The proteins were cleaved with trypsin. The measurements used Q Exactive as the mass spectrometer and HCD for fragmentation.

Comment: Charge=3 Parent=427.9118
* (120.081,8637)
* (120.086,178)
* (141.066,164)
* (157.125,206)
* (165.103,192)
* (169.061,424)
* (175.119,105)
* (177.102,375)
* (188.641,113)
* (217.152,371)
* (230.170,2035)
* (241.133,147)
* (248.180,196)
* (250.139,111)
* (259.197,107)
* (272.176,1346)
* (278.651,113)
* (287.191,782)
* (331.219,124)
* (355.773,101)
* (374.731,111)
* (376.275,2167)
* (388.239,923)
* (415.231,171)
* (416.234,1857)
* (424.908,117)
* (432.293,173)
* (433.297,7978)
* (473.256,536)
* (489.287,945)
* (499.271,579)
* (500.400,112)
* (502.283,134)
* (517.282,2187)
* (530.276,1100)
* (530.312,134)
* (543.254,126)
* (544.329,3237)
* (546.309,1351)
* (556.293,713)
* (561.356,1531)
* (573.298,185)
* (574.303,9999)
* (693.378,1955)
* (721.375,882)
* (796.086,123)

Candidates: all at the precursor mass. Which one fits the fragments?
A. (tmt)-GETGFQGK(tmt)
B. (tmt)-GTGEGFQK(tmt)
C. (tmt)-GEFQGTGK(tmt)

Answer: A, (tmt)-GETGFQGK(tmt). Totals of matched b and y ions: 10 for A, 5 for B and 6 for C.

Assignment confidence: high
Interpreted peaks: immonium F (120.081) | y1++ (188.641) | y2++ (217.152) | intact tag (230.170) | a1 (259.197) | b1 (287.191) | y1 (376.275) | a2 (388.239) | b2 (416.234) | y2 (433.297) | a3 (489.287) | b3-H2O (499.271) | b3 (517.282) | y3-NH3 (544.329) | a4 (546.309) | b4-H2O (556.293) | y3 (561.356) | b4 (574.303) | a5 (693.378) | b5 (721.375)